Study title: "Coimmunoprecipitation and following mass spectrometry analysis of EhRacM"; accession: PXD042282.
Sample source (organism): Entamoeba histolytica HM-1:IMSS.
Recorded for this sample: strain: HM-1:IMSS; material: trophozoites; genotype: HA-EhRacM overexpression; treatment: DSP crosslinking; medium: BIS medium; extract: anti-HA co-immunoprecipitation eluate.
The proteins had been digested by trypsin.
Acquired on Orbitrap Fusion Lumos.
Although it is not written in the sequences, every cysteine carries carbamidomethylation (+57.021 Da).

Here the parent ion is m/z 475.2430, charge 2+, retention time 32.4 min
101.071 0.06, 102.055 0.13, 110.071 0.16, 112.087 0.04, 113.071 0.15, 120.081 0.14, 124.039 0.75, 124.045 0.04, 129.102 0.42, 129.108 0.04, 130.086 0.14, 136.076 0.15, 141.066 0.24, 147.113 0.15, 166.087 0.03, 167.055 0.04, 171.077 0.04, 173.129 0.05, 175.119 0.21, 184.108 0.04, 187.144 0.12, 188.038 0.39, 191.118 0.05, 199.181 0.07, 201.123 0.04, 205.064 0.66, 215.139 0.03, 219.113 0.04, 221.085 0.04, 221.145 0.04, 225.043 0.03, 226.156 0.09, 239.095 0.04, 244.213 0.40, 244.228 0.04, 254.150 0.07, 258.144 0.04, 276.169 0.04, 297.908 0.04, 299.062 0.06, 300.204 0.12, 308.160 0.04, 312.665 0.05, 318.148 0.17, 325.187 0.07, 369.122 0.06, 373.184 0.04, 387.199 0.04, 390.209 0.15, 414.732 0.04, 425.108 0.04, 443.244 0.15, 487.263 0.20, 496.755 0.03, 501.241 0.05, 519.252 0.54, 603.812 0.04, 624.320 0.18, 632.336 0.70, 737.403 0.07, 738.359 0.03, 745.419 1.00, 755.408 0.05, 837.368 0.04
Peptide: GM[Oxidation]LLENTR
ID confidence: secure, 99%
Mass error: +1.7 ppm; Matched intensity: 46%; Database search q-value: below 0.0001; Species: Entamoeba histolytica; Observed mass: 948.471 Da
Matched peaks:
ion	m/z
y1	175.119
y2	276.169
y3	390.209
y4	519.252
y5	632.336
y6	745.419
b2	205.064
b3	318.148
y3-NH3	373.184
y4-H2O	501.241
y5-NH3^2	308.160
b2-CH4SO	141.066
b3-CH4SO	254.150
precursor-CH4SO^2	443.244
Imm-E	102.055
Imm-R-NH3	112.087